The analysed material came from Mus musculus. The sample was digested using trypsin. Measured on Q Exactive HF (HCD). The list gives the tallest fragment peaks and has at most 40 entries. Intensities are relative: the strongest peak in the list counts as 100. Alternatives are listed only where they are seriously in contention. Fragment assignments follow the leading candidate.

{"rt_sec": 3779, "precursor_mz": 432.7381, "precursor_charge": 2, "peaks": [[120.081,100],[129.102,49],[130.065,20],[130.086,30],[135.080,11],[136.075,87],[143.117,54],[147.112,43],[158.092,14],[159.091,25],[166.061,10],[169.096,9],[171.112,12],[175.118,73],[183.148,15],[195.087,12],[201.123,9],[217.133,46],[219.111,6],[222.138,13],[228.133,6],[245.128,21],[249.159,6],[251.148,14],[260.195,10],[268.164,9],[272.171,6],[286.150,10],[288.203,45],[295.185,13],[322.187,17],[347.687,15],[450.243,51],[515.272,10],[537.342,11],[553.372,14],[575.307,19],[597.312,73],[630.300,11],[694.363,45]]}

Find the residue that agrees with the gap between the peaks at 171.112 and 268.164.
The spacing comes out at 97.052. That corresponds to proline (P), residue mass 97.053.

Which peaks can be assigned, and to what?
175.118 (y_1+ +R), 450.243 (y_3+ +FQ), 597.312 (y_4+ +F), 694.363 (y_5+ +P), 347.687 (y_5++), 171.112 (b_2+ +GL), 268.164 (b_3+ +P), 158.092 (y_1-NH3+), 286.150 (y_2-NH3+), 143.117 (a_2+), 217.133 (internal-PF-CO), 245.128 (internal-PF), 120.081 (Imm-F)

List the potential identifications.
#1 GLPFFQR [0.90]

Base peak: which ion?
The annotation at m/z 120.081 is Imm-F, which stands for the immonium ion of phenylalanine.

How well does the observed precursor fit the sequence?
The calculated m/z comes out at 432.7400, for an error of -4.3 ppm.

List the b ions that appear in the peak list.
b2 and b3.

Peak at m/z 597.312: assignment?
m/z 597.312 corresponds to y_4+, i.e. the last 4 residues (FFQR), charge 1+.